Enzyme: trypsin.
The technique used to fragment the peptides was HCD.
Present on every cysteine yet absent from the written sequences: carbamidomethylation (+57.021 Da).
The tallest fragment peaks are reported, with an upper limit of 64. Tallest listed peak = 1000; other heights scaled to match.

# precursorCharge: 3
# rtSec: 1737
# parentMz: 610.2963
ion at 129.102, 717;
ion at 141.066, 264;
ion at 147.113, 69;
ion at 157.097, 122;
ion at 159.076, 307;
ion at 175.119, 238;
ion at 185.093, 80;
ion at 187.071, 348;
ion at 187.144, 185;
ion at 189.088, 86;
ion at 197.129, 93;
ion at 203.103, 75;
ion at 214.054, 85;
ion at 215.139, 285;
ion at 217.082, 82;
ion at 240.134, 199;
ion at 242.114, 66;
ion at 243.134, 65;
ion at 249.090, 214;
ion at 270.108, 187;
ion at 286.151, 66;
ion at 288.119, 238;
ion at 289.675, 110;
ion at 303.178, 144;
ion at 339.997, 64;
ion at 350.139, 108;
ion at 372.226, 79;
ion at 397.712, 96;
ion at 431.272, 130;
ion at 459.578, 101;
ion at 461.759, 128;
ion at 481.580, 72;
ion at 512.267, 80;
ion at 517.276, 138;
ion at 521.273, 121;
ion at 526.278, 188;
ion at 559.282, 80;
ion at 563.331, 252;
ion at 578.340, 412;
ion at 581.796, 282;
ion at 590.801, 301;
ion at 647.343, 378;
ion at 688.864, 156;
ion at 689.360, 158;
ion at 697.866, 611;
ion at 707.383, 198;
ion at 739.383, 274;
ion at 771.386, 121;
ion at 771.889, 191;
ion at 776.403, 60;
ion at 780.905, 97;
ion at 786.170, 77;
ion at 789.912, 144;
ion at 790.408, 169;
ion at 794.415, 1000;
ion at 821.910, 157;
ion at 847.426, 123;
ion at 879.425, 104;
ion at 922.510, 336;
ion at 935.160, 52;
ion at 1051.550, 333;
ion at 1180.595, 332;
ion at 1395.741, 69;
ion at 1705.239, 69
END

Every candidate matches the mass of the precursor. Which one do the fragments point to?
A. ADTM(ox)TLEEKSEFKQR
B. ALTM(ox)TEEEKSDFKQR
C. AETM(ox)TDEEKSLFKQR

A. The counts of b and y ions that match are 21 for A, 6 for B and 6 for C.

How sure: 0.99
Peaks accounted for: 159.076 a2 | 175.119 y1 | 187.071 b2 | 187.144 TL-CO internal | 189.088 DT-CO internal | 197.129 TL-H2O internal | 215.139 TL internal | 217.082 DT internal | 243.134 LE internal | 249.090 TM(ox) internal | 270.108 b3-H2O | 286.151 y2-NH3 | 288.119 b3 | 289.675 y4++ | 303.178 y2 | 350.139 TM(ox)T internal | 397.712 y6++ | 431.272 y3 | 461.759 y7++ | 517.276 y8-H2O++ | 526.278 y8++ | 578.340 y4 | 581.796 y9-H2O++ | 590.801 y9++ | 647.343 y10++ | 688.864 y11-H2O++ | 689.360 y11-H2O++ isotope | 697.866 y11++ | 707.383 y5 | 739.383 y12-CH4SO++ | 771.386 y12++ | 771.889 y12++ isotope | 776.403 y6-H2O | 789.912 y13-CH4SO++ | 790.408 y13-CH4SO++ isotope | 794.415 y6 | 821.910 y13++ | 847.426 y14-CH4SO++ | 879.425 y14++ | 922.510 y7 | 1051.550 y8 | 1180.595 y9